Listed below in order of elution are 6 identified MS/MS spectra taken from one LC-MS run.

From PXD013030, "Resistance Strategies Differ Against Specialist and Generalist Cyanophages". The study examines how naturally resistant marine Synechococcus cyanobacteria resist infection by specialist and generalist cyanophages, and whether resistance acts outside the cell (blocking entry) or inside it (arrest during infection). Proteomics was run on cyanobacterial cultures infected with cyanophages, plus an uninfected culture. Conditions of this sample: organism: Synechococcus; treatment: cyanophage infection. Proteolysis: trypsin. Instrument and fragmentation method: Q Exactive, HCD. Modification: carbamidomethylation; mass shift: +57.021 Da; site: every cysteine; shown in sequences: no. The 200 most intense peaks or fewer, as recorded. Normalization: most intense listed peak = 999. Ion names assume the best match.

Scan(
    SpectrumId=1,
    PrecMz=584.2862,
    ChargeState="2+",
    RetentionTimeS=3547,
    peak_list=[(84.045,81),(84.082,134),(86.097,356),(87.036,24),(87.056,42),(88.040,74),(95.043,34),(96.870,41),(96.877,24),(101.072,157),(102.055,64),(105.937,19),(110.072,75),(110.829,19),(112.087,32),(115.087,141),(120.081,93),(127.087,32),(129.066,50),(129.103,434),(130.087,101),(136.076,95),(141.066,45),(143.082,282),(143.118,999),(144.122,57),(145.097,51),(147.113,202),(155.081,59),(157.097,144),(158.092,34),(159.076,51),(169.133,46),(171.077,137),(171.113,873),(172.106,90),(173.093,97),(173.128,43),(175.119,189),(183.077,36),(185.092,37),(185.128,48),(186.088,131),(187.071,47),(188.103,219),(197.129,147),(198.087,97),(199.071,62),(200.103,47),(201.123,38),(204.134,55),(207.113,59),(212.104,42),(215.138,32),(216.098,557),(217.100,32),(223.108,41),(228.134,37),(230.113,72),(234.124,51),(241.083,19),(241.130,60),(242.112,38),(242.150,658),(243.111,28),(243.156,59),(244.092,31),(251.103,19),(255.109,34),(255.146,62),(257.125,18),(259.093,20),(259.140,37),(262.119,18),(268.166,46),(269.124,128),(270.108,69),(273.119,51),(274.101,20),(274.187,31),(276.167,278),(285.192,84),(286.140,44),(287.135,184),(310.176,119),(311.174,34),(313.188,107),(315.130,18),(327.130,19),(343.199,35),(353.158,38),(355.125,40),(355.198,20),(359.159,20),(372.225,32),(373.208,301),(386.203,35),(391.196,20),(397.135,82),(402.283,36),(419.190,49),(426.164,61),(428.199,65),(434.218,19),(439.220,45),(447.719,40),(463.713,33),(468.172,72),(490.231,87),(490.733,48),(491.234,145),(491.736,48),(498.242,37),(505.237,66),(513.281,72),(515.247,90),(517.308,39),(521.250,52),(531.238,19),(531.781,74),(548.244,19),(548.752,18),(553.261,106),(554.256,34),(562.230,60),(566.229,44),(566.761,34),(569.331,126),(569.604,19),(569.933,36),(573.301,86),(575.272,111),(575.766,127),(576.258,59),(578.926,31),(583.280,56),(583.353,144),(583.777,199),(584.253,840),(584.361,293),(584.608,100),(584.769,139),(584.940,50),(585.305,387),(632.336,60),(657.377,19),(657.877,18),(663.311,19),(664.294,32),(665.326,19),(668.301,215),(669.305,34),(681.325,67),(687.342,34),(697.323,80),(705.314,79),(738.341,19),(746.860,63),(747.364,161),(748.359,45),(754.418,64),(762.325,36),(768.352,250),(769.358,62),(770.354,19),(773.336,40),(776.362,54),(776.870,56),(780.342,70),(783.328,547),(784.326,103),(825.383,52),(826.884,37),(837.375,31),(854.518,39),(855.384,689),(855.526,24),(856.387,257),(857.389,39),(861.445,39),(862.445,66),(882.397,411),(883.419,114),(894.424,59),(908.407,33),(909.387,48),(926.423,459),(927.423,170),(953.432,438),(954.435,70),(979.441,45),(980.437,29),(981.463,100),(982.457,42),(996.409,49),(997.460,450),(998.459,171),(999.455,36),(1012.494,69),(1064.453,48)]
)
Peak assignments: 147.113: y1; 310.176: y2; 439.220: y3; 553.261: y4; 681.325: y5; 768.352: y6; 855.384: y7; 428.199: y7(2+); 926.423: y8; 463.713: y8(2+); 997.460: y9; 171.113: b2; 242.150: b3; 313.188: b4; 129.103: y1-H2O; 130.087: y1-NH3; 663.311: y5-H2O; 664.294: y5-NH3; 837.375: y7-H2O; 419.190: y7-H2O(2+); 908.407: y8-H2O; 909.387: y8-NH3; 979.441: y9-H2O; 490.231: y9-H2O(2+); 143.118: a2; 285.192: a4; 212.104: int AAS-H2O; 230.113: int AAS; 343.199: int LAAS; 84.045: imm. E-H2O; 84.082: imm. K-NH3; 86.097: imm. L/I; 87.056: imm. N; 101.072: imm. Q; 102.055: imm. E; 136.076: imm. Y; 144.122: a2 13C; 243.156: b3 13C; 490.733: y9-H2O(2+) 13C; 769.358: y6 13C; 770.354: y6 13C2; 856.387: y7 13C; 857.389: y7 13C2; 927.423: y8 13C; 980.437: y9-H2O 13C; 998.459: y9 13C; 999.455: y9 13C2
Possible sequences:
1. GLAASSQNEYK [0.99]
Probably co-isolated: NTAVDYNDTR (2+, m/z 584.77): 175.119: y1; 216.098: b2; 276.167: y2; 287.135: b3; 386.203: b4; 391.196: y3; 505.237: y4; 668.301: y5; 783.328: y6; 882.397: y7; 953.432: y8

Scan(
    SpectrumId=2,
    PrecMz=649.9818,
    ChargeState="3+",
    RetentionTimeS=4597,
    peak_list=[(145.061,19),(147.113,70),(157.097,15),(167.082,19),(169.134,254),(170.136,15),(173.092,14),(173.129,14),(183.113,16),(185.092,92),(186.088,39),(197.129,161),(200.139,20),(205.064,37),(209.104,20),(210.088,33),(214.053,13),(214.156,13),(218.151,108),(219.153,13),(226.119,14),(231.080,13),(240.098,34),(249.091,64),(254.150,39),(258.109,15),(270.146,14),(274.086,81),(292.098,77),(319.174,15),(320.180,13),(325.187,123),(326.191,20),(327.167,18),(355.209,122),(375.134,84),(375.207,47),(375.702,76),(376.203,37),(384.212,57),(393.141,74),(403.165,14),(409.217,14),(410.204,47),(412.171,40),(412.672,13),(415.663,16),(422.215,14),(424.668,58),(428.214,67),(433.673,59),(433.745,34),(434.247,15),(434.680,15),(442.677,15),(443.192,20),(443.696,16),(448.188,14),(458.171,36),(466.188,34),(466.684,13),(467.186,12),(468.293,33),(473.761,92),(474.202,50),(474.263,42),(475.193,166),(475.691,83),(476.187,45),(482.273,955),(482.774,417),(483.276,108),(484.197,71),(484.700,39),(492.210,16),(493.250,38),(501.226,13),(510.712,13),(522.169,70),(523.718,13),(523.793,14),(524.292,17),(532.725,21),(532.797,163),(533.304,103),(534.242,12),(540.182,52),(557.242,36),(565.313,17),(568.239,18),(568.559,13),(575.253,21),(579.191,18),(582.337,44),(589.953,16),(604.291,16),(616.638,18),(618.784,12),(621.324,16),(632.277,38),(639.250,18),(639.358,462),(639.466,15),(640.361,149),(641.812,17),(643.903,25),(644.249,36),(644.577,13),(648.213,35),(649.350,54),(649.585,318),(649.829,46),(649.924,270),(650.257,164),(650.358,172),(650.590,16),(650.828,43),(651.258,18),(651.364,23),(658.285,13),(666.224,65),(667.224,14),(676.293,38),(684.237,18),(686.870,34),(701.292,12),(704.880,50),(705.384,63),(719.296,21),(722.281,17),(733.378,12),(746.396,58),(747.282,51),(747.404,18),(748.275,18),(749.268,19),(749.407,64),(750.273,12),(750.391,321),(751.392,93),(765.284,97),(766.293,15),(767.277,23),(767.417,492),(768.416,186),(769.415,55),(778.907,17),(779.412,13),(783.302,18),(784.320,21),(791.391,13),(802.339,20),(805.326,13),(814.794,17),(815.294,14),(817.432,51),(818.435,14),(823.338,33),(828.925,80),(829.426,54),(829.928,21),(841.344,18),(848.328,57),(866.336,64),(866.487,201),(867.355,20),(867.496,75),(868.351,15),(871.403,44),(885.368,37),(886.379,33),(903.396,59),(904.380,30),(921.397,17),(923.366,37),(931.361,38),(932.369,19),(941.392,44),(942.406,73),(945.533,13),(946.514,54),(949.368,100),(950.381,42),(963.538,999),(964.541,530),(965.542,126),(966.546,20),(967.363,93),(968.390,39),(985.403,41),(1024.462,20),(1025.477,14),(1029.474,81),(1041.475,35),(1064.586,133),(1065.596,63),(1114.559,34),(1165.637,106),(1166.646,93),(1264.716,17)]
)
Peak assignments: 147.113: y1; 218.151: y2; 355.209: y3; 468.293: y4; 582.337: y5; 639.358: y6; 767.417: y7; 384.212: y7(2+); 866.487: y8; 433.745: y8(2+); 963.538: y9; 482.273: y9(2+); 1064.586: y10; 532.797: y10(2+); 1165.637: y11; 704.880: y14(2+); 828.925: y16(2+); 145.061: b2; 292.098: b3; 393.141: b4; 540.182: b5; 684.237: b7; 783.302: b8; 985.403: b10; 200.139: y2-H2O; 565.313: y5-NH3; 750.391: y7-NH3; 375.702: y7-NH3(2+); 946.514: y9-NH3; 473.761: y9-NH3(2+); 523.793: y10-H2O(2+); 274.086: b3-H2O; 375.134: b4-H2O; 522.169: b5-H2O; 579.191: b6-H2O; 666.224: b7-H2O; 765.284: b8-H2O; 866.336: b9-H2O; 921.397: b10-CH4SO; 169.134: int PV-CO; 186.088: int QG; 197.129: int PV; 205.064: int M[Oxidation]G; 209.104: int HA; 231.080: int M[Oxidation]T-H2O; 249.091: int M[Oxidation]T; 325.187: int PVQ; 422.215: int GNLH; 170.136: int PV-CO 13C; 219.153: y2 13C; 326.191: int PVQ 13C; 376.203: y7-NH3(2+) 13C; 434.247: y8(2+) 13C; 474.263: y9-NH3(2+) 13C; 482.774: y9(2+) 13C; 483.276: y9(2+) 13C2; 524.292: y10-H2O(2+) 13C; 640.361: y6 13C; 667.224: b7-H2O 13C; 705.384: y14(2+) 13C; 751.392: y7-NH3 13C; 766.293: b8-H2O 13C; 768.416: y7 13C; 769.415: y7 13C2; 829.426: y16(2+) 13C; 829.928: y16(2+) 13C2; 867.496: y8 13C; 964.541: y9 13C; 965.542: y9 13C2; 966.546: y9 13C3; 1065.596: y10 13C; 1166.646: y11 13C
Possible sequences:
1. GSM[Oxidation]TM[Oxidation]GSVTTPVQGNLHAK [0.99]

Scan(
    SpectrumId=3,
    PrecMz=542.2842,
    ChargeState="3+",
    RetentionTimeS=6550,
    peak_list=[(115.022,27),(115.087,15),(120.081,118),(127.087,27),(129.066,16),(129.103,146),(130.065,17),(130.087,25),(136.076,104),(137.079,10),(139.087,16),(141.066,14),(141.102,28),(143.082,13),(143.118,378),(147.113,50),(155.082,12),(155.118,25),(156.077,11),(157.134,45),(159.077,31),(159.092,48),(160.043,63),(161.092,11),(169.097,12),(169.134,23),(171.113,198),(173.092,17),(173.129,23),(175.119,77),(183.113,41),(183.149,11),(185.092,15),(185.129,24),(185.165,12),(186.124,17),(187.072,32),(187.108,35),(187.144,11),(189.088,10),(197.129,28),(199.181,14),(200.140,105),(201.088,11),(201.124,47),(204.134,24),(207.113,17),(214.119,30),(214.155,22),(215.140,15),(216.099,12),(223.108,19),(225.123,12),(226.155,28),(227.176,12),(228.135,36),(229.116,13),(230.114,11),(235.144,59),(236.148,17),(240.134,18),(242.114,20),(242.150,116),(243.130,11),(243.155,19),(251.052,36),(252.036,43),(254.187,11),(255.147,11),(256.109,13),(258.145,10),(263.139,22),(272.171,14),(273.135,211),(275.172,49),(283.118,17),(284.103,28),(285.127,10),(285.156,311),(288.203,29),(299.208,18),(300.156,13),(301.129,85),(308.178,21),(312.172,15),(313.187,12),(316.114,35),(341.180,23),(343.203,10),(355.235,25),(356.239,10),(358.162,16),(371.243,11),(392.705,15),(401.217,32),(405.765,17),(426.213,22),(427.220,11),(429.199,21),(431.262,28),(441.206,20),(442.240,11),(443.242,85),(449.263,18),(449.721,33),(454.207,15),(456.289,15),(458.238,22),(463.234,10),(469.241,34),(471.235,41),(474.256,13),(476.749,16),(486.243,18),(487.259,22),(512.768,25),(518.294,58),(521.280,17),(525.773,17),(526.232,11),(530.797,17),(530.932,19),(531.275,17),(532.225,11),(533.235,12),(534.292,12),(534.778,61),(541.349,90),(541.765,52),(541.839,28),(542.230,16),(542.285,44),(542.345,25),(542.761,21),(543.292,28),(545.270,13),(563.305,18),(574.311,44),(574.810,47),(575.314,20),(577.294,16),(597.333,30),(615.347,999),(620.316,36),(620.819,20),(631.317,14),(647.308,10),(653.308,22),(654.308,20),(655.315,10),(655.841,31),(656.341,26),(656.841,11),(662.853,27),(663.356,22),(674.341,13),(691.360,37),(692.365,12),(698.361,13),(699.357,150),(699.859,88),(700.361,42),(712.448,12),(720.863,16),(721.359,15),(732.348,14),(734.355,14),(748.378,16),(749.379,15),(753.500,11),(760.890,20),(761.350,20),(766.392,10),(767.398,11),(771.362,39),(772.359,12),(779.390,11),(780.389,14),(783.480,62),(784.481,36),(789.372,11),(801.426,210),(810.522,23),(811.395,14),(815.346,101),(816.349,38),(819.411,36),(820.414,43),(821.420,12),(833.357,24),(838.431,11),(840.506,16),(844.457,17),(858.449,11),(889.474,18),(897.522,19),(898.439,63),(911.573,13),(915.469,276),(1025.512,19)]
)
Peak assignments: 175.119: y1; 518.294: y4; 615.347: y5; 308.178: y5(2+); 897.522: y8; 449.263: y8(2+); 530.797: y9(2+); 574.311: y10(2+); 655.841: y11(2+); 699.357: y12(2+); 228.135: b2; 597.333: y5-H2O; 545.270: b10-H2O(2+); 200.140: a2; 542.285: p(3+); 136.076: imm. Y; 137.079: imm. Y 13C; 574.810: y10(2+) 13C; 575.314: y10(2+) 13C2; 656.341: y11(2+) 13C; 656.841: y11(2+) 13C2; 699.859: y12(2+) 13C; 700.361: y12(2+) 13C2
Possible sequences:
1. NLSYSYGPKPTLER [0.99]

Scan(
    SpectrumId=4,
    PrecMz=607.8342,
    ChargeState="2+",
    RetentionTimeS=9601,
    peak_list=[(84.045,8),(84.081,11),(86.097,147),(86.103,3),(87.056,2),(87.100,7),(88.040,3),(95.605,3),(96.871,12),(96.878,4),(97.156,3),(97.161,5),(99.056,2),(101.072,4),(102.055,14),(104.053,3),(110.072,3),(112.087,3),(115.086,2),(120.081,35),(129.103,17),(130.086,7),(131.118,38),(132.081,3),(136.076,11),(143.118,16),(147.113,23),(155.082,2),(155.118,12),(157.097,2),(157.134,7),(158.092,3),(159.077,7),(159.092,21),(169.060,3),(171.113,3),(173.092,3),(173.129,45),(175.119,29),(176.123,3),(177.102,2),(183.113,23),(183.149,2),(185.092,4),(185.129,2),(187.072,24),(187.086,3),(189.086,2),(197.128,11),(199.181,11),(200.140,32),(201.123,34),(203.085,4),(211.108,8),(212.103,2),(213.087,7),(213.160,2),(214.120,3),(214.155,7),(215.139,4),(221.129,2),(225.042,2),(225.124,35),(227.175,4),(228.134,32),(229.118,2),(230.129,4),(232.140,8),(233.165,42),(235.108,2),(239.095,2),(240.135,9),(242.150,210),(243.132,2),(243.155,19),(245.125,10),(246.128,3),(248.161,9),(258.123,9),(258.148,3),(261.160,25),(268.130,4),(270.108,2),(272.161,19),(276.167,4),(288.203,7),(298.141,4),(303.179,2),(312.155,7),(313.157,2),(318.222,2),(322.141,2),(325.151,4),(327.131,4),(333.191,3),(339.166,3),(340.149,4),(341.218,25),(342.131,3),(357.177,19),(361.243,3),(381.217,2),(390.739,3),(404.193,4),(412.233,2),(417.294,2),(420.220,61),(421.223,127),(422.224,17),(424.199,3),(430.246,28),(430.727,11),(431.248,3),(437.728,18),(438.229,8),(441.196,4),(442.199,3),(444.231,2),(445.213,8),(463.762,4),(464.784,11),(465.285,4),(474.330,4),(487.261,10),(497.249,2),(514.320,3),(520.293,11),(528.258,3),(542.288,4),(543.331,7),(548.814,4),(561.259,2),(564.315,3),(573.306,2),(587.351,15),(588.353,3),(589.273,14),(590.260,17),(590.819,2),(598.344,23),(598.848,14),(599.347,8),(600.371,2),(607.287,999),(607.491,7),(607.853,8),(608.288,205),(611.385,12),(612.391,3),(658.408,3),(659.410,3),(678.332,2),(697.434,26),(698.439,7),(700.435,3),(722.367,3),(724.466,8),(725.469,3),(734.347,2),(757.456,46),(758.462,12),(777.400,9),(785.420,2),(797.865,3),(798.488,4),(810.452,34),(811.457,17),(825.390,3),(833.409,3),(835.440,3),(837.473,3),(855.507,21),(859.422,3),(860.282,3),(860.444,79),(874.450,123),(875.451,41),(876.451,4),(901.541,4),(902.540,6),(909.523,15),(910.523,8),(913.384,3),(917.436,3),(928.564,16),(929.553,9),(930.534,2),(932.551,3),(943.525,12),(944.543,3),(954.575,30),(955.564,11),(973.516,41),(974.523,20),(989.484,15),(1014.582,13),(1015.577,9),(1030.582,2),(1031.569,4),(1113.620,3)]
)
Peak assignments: 147.113: y1; 333.191: y2; 430.246: y3; 543.331: y4; 777.400: y6; 874.450: y7; 437.728: y7(2+); 973.516: y8; 487.261: y8(2+); 242.150: b2; 341.218: b3; 785.420: b7; 129.103: y1-H2O; 130.086: y1-NH3; 412.233: y3-H2O; 810.452: y7-CH4SO; 909.523: y8-CH4SO; 542.288: y9-H2O(2+); 225.124: b2-NH3; 214.155: a2; 445.213: int PSM[Oxidation]L; 84.045: imm. Q-NH3; 84.081: imm. K-NH3; 86.097: imm. L/I; 101.072: imm. Q; 104.053: imm. M; 159.092: imm. W; 87.100: imm. L/I 13C; 243.155: b2 13C; 431.248: y3 13C; 438.229: y7(2+) 13C; 811.457: y7-CH4SO 13C; 875.451: y7 13C; 876.451: y7 13C2; 910.523: y8-CH4SO 13C; 974.523: y8 13C
Possible sequences:
1. LQVPSM[Oxidation]LPWK [0.99]
Probably co-isolated: SIAWGIAQQLK (2+, m/z 607.85): 201.123: b2; 272.161: b3; 587.351: y5; 700.435: y6; 757.456: y7

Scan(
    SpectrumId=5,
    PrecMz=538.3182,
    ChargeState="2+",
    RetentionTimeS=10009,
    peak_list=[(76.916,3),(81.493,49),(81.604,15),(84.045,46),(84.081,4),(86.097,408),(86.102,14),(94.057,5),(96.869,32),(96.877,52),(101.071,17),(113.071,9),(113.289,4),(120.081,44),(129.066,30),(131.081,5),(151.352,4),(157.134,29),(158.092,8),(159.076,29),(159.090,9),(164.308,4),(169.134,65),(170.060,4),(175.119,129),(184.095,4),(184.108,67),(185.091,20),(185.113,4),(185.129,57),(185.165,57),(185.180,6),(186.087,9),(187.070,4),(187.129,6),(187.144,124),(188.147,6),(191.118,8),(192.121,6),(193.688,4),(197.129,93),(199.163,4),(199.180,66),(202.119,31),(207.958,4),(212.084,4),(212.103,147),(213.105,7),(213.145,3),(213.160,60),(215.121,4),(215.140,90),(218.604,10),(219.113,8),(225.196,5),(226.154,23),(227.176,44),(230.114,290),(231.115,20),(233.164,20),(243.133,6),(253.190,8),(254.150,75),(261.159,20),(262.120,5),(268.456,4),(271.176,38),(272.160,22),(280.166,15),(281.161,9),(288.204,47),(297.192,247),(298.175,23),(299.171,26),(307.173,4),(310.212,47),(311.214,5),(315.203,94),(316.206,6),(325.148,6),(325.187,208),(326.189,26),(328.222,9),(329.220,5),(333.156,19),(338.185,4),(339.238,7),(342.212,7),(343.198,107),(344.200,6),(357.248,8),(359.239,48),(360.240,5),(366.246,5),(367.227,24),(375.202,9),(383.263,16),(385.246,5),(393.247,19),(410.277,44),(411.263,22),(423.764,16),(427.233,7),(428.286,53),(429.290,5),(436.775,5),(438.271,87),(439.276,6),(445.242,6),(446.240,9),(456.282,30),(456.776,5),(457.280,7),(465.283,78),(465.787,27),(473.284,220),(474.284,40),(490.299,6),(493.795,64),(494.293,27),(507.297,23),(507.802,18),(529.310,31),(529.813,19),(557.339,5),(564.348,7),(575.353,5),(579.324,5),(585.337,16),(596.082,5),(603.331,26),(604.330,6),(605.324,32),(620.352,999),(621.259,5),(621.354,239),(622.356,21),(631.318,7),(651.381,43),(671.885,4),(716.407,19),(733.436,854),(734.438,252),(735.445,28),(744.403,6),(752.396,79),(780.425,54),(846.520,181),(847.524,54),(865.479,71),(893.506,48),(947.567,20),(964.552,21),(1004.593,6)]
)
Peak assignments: 175.119: y1; 288.204: y2; 359.239: y3; 473.284: y4; 620.352: y5; 733.436: y6; 846.520: y7; 423.764: y7(2+); 947.567: y8; 1004.593: y9; 129.066: b2; 230.114: b3; 343.198: b4; 456.282: b5; 158.092: y1-NH3; 271.176: y2-NH3; 342.212: y3-NH3; 603.331: y5-NH3; 716.407: y6-NH3; 465.283: y8-H2O(2+); 493.795: y9-H2O(2+); 212.103: b3-H2O; 325.187: b4-H2O; 438.271: b5-H2O; 585.337: b6-H2O; 101.071: a2; 202.119: a3; 315.203: a4; 428.286: a5; 529.310: p-H2O(2+); 131.081: int GT-CO; 157.134: int AL-CO; 159.076: int GT; 185.129: int AL; 186.087: int NA; 187.144: int TL-CO; 197.129: int TL-H2O; 199.180: int LL-CO; 215.140: int TL; 227.176: int LL; 233.164: int LF-CO; 254.150: int GTL-H2O; 261.159: int LF; 262.120: int FN; 272.160: int GTL; 299.171: int NAL; 310.212: int TLL-H2O; 328.222: int TLL; 333.156: int FNA; 375.202: int LFN; 385.246: int GTLL; 446.240: int LFNA; 86.097: imm. L/I; 120.081: imm. F; 188.147: int TL-CO 13C; 213.105: b3-H2O 13C; 231.115: b3 13C; 311.214: int TLL-H2O 13C; 316.206: a4 13C; 326.189: b4-H2O 13C; 344.200: b4 13C; 360.240: y3 13C; 429.290: a5 13C; 439.276: b5-H2O 13C; 465.787: y8-H2O(2+) 13C; 474.284: y4 13C; 494.293: y9-H2O(2+) 13C; 529.813: p-H2O(2+) 13C; 604.330: y5-NH3 13C; 621.354: y5 13C; 622.356: y5 13C2; 734.438: y6 13C; 735.445: y6 13C2; 847.524: y7 13C
Possible sequences:
1. AGTLLFNALR [0.99]

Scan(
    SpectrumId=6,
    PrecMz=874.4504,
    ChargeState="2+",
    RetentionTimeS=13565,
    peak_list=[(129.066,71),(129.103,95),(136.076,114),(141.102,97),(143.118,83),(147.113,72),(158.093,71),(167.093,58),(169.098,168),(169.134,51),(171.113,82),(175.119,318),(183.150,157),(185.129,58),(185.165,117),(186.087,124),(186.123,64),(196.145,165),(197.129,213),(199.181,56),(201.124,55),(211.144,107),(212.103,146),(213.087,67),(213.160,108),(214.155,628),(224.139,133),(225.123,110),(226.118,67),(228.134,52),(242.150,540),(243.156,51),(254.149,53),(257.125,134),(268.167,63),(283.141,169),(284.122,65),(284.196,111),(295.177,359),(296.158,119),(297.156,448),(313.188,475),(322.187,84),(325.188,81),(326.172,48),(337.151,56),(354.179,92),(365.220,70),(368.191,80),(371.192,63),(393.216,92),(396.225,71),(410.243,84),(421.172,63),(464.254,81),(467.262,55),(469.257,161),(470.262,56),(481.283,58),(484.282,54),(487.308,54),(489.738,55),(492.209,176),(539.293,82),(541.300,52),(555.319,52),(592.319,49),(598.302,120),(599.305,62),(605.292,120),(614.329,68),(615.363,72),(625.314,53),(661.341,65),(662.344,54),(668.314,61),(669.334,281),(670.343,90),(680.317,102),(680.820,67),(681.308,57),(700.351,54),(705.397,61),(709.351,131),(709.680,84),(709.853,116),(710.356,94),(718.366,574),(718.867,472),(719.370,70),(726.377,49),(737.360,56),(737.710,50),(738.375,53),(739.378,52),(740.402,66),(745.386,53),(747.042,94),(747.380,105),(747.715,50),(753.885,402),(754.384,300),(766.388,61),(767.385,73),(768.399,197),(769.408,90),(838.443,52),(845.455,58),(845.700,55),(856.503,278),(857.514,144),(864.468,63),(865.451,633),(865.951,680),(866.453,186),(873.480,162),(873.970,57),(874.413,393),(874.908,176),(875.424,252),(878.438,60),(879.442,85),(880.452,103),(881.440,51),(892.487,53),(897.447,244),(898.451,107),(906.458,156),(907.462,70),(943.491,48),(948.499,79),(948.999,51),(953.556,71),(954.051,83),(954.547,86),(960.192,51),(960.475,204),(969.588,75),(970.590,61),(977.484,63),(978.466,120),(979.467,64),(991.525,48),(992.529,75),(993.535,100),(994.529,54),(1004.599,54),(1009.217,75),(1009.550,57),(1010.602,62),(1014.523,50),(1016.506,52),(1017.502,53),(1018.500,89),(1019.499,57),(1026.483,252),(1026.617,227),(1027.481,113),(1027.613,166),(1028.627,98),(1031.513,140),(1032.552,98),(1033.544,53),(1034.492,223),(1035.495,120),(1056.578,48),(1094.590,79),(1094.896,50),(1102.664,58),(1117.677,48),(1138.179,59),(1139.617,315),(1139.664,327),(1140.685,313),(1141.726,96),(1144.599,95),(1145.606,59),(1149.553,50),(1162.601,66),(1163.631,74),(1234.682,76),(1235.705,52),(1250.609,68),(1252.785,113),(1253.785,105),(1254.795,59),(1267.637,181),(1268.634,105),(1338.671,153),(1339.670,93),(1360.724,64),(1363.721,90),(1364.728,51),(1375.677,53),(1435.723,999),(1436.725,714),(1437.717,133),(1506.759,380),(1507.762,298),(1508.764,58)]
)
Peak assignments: 175.119: y1; 322.187: y2; 469.257: y3; 598.302: y4; 669.334: y5; 768.399: y6; 897.447: y7; 1026.483: y8; 1267.637: y10; 1338.671: y11; 1435.723: y12; 718.366: y12(2+); 1506.759: y13; 753.885: y13(2+); 242.150: b2; 313.188: b3; 410.243: b4; 481.283: b5; 158.093: y1-NH3; 879.442: y7-H2O; 1250.609: y10-NH3; 625.314: y10-H2O(2+); 224.139: b2-H2O; 225.123: b2-NH3; 295.177: b3-H2O; 296.158: b3-NH3; 393.216: b4-NH3; 464.254: b5-NH3; 705.397: b7-NH3; 214.155: a2; 865.451: p-H2O(2+); 141.102: int AP-CO; 143.118: int VA-CO; 169.098: int AP; 171.113: int VA; 185.129: int IA; 297.156: int PAQ; 368.191: int APAQ; 371.192: int QLE; 243.156: b2 13C; 470.262: y3 13C; 599.305: y4 13C; 670.343: y5 13C; 718.867: y12(2+) 13C; 719.370: y12(2+) 13C2; 754.384: y13(2+) 13C; 769.408: y6 13C; 865.951: p-H2O(2+) 13C; 866.453: p-H2O(2+) 13C2; 898.451: y7 13C; 1027.481: y8 13C; 1268.634: y10 13C; 1339.670: y11 13C; 1436.725: y12 13C; 1437.717: y12 13C2; 1507.762: y13 13C; 1508.764: y13 13C2
Possible sequences:
1. QIAPAQLEEVAEFFR [0.90]